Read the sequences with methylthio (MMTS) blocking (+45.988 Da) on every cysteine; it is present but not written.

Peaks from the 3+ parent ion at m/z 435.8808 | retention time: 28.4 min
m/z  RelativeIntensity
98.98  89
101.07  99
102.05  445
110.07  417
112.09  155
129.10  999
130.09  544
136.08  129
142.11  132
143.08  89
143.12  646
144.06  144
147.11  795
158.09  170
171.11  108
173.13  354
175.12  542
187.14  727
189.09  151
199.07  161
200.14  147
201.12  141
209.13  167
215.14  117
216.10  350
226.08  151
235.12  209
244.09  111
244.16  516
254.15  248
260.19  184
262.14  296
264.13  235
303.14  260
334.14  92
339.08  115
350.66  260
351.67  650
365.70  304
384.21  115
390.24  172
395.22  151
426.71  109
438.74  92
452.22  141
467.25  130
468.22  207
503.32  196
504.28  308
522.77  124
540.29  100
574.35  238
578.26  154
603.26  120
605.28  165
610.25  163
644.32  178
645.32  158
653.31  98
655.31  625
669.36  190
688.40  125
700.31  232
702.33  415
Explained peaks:
- y1, 147.11
- y2, 262.14
- y3, 390.24
- y4, 503.32
- y5, 574.35
- y6, 688.40
- y7(2+), 395.22
- y8(2+), 438.74
- y9(2+), 467.25
- b2, 244.09
- y1-H2O, 129.10
- y1-NH3, 130.09
- y10-H2O(2+), 522.77
- b2-H2O, 226.08
- a2, 216.10
- prec(2+), 653.31
- imm E, 102.05
Proposed sequence: NEEGSTNALKDK (prob. 0.99)
Calculated monoisotopic mass: 1304.6208 Da; Error: -0.2 ppm; Bond coverage: 10 of 11; From protein: Nucleolar protein 13 (NOP13, P53883); Location: 289-300; Protein's organism: Saccharomyces cerevisiae; Precursor neutral mass: 1304.621 Da

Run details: The sample was obtained from Saccharomyces cerevisiae. Sample conditions: material: whole cell lysate, affinity pulldown eluate; medium: YPD; time: mid-exponential phase. Proteins were cut into peptides with trypsin. Spectra from Q Exactive.